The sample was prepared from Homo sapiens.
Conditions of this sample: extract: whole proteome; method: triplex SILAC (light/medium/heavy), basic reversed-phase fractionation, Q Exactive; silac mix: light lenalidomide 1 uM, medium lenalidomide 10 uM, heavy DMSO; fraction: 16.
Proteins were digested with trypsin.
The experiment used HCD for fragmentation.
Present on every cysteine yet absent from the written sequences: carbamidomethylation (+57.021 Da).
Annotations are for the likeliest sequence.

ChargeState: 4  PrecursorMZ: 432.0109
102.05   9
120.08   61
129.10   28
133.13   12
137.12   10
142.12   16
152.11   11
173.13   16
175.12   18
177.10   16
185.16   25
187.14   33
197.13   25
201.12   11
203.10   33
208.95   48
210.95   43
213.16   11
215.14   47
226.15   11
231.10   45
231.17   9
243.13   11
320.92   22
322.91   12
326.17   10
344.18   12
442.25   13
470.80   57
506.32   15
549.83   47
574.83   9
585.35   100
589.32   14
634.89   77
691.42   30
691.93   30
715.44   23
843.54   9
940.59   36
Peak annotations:
ion	m/z
y1 +R	175.12
y6	715.44
y7 +K	843.54
y8 +P	940.59
y8^2+	470.80
y9^2+ +A	506.32
y10^2+ +S	549.83
y11^2+ +A	585.35
y12^2+ +V	634.89
y13^2+ +I	691.42
b2 +LT	215.14
b3 +E	344.18
b2-H2O	197.13
b3-H2O	326.17
a2	187.14
internal IV-CO	185.16
internal TE-CO	203.10
internal IV	213.16
internal PK	226.15
internal TE	231.10
internal EI	243.13
immonium E	102.05
y13^2+ 13C	691.93
Peptide: LTEIVASAPKGELLKR (prob. 99%)
Molecular formula: C77H137N21O23
From protein: Ribosome quality control complex subunit NEMF (NEMF, O60524)
Protein's organism: Homo sapiens